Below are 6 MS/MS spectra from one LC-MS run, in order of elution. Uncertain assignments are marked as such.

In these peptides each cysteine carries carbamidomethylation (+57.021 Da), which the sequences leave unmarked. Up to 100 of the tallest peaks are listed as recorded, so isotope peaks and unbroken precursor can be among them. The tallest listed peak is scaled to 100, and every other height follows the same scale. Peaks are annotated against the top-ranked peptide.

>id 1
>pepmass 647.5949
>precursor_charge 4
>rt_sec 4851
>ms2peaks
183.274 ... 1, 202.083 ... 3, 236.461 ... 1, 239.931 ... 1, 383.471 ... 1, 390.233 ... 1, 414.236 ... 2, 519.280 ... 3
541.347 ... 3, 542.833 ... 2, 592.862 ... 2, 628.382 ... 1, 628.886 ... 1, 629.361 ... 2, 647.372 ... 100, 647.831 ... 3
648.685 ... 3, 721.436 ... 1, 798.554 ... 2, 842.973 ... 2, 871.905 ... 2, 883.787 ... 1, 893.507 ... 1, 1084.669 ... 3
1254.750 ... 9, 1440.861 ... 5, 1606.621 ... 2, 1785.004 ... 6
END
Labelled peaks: y5+ 541.347 | y10+ 1084.669 | y10++ 542.833 | y12+ 1254.750 | y14+ 1440.861 | y17+ 1785.004 | b2+ 202.083
What it could be:
  SNLTNCITNESVAVTADKKPVIGR	0.90
Monoisotopic mass: 2586.3435 Da
Error: +2.7 ppm

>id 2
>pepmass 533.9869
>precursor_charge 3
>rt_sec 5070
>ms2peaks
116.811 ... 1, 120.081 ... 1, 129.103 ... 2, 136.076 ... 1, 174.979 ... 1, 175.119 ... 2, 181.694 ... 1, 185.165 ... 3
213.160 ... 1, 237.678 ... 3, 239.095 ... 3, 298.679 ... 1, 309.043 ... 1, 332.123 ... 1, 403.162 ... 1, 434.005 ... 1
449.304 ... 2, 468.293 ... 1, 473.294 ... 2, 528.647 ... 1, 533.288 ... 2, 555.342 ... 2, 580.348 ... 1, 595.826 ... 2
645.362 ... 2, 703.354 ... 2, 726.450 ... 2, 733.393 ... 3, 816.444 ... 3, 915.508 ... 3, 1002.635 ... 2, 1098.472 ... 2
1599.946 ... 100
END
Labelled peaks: y1+ 175.119 | y4+ 473.294 | y8++ 449.304 | y10++ 580.348 | b6+ 703.354 | b7+ 816.444 | b8+ 915.508 | y5-NH3+ 555.342 | precursor+ 1599.946 | imm F 120.081
What it could be:
  IGNRFDLVLVAARR	0.90
Monoisotopic mass: 1598.9369 Da
Error: +1.2 ppm

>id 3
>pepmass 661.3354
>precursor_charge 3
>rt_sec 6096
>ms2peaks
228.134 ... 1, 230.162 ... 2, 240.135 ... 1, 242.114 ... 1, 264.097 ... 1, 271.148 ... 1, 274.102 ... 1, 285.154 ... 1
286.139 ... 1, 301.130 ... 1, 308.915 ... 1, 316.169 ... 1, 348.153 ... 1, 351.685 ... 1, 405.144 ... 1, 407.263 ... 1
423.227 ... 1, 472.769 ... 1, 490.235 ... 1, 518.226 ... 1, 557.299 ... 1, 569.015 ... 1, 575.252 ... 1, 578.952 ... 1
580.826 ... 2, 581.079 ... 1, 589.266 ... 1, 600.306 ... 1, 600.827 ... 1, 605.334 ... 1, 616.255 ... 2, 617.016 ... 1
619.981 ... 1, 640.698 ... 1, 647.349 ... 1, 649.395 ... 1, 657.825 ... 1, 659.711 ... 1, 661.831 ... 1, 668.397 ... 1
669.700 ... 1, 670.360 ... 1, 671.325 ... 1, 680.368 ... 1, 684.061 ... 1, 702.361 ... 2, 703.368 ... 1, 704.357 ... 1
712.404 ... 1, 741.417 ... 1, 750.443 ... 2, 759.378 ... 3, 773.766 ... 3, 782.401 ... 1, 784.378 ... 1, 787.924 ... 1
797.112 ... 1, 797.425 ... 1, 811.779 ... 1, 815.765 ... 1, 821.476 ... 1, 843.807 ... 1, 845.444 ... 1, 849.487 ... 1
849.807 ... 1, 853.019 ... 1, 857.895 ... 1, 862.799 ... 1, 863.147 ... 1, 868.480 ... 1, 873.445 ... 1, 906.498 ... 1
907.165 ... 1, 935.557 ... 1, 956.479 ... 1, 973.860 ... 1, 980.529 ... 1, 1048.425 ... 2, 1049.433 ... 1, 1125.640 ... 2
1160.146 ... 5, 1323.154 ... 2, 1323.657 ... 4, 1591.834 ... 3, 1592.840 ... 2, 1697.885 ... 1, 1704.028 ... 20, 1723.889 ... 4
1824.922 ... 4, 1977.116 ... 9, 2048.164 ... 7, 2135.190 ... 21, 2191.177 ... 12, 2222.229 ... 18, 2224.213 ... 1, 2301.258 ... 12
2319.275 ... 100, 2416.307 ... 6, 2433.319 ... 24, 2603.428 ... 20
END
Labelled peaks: y3+ 407.263 | y5+ 649.395 | y6+ 750.443 | y7+ 821.476 | y14+ 1591.834 | b10+ 1048.425 | b3-H2O+ 242.114 | b10+ isotope 1049.433 | y14+ isotope 1592.840
What it could be:
  ASTMGERDAELATIEFLK	0.30
  ASTMGERDAELATLEFLK	0.30
These differ only by I and L, which have the same mass.

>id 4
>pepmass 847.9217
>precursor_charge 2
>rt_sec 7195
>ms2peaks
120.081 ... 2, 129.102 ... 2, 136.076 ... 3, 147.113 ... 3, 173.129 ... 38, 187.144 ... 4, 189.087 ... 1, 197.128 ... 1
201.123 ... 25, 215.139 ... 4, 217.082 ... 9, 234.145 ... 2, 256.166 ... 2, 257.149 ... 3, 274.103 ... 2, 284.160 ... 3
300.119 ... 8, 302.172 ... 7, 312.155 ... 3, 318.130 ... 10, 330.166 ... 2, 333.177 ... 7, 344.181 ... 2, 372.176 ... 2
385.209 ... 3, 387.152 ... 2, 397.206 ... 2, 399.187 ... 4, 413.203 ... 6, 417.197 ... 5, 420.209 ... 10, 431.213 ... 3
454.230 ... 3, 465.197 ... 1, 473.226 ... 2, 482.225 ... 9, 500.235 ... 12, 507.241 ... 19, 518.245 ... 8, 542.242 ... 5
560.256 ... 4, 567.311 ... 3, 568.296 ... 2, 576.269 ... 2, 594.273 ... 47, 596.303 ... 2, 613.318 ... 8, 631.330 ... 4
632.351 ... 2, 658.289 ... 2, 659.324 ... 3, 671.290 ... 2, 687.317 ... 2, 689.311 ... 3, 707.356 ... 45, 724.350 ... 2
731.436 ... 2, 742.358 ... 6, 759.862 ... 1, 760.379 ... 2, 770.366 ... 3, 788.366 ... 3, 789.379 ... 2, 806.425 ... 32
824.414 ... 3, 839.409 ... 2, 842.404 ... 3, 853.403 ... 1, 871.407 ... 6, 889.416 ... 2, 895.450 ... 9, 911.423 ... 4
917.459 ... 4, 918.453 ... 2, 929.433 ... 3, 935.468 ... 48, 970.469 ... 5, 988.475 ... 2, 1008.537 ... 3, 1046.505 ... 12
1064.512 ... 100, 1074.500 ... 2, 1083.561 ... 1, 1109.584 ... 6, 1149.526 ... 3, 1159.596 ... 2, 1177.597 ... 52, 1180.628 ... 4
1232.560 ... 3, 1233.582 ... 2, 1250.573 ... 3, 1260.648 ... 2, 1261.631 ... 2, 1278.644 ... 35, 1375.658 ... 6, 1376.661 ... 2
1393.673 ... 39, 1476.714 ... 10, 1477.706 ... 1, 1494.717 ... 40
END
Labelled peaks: y1+ 147.113 | y3+ 333.177 | y4+ 420.209 | y5+ 507.241 | y6+ 594.273 | y7+ 707.356 | y8+ 806.425 | y9+ 935.468 | y10+ 1064.512 | y11+ 1177.597 | y12+ 1278.644 | y13+ 1393.673 | y14+ 1494.717 | b2+ 201.123 | b3+ 302.172 | b4+ 417.197 | b5+ 518.245 | b6+ 631.330 | b7+ 760.379 | b8+ 889.416 | b9+ 988.475 | y1-H2O+ 129.102 | y6-H2O+ 576.269 | y9-H2O+ 917.459 | y10-H2O+ 1046.505 | y13-H2O+ 1375.658 | y14-H2O+ 1476.714 | b3-H2O+ 284.160 | b4-H2O+ 399.187 | b5-H2O+ 500.235 | b6-H2O+ 613.318 | b7-H2O+ 742.358 | b8-H2O+ 871.407 | b9-H2O+ 970.469 | b10-H2O+ 1083.561 | a2+ 173.129 | precursor-NH3++ 839.409 | int. LT-CO 187.144 | int. TD-CO 189.087 | int. LT-H2O 197.128 | int. LT 215.139 | int. TD 217.082 | int. SGE 274.103 | int. TDT-H2O 300.119 | int. LTD-H2O 312.155 | int. TDT 318.130 | int. LTD 330.166 | int. TLE 344.181 | int. LEE 372.176 | int. LTDT 431.213 | int. TLEE 473.226 | y13-H2O+ isotope 1376.661 | y14-H2O+ isotope 1477.706
What it could be:
  SLTDTLEEVLSSSGEK	0.99
Monoisotopic mass: 1693.8258 Da
Error: +1.8 ppm
Probably mixed in: VEHYEIASYGTLATLAEQLGYSK (3+), giving y2+ 234.145 | y3+ 397.206 | y4+ 454.230 | y5+ 567.311 | y7+ 824.414 | b7+ 842.404 | y8+ 895.450 | b8+ 929.433 | y9+ 1008.537 | y10+ 1109.584 | b10+ 1149.526 | y11+ 1180.628 | b11+ 1250.573

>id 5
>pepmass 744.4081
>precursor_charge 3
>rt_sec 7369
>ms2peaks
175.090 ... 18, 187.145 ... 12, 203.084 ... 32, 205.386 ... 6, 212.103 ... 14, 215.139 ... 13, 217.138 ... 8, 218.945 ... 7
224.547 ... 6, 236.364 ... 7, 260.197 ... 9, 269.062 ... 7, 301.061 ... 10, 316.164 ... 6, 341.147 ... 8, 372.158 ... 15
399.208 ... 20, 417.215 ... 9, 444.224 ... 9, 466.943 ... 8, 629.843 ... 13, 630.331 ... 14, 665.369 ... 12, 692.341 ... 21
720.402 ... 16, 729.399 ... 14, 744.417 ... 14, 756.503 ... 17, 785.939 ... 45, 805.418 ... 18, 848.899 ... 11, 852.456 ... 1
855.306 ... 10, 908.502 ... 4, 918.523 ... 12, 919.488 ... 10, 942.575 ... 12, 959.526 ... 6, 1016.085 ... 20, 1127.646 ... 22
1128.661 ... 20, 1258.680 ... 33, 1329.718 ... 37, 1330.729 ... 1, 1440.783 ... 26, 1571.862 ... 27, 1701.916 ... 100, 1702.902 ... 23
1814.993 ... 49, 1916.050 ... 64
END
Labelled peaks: y2+ 260.197 | y3++ 187.145 | y7+ 756.503 | y9+ 942.575 | y11+ 1127.646 | y12+ 1258.680 | y12++ 629.843 | y13+ 1329.718 | y13++ 665.369 | y14++ 729.399 | y15++ 785.939 | y16+ 1701.916 | y17+ 1814.993 | y18+ 1916.050 | b2+ 203.084 | b3+ 316.164 | b4+ 417.215 | y14-NH3+ 1440.783 | y14-H2O++ 720.402 | b4-H2O+ 399.208 | a2+ 175.090 | int. LT 215.139 | int. MLQA 444.224 | y13+ isotope 1330.729
What it could be:
  AMLTLMLQAMGQADAGRVILK	0.99
Monoisotopic mass: 2230.2000 Da
Error: +1.1 ppm

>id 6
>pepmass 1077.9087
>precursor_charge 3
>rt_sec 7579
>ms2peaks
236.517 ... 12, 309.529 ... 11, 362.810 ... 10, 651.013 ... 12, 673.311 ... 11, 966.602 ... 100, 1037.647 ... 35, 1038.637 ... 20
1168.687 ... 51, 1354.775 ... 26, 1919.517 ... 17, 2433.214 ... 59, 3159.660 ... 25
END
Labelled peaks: y10+ 966.602 | y11+ 1037.647 | y12+ 1168.687 | y14+ 1354.775
What it could be:
  VRTLVYPANMTDSSTQLSVMAPVGAALLGLR	0.60

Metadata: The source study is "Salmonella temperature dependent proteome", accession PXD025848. The sample originates from Salmonella enterica subsp. enterica serovar Typhimurium str. 14028S. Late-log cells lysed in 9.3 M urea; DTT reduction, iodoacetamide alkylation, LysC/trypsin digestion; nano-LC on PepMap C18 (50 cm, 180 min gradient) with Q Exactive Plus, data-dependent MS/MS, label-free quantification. Experimental condition: strain: 14028s (NCTC 12023); genotype: wild type; material: whole cell lysate; treatment: growth temperature 20 °C; medium: LB medium. Peptides were generated by digestion with trypsin.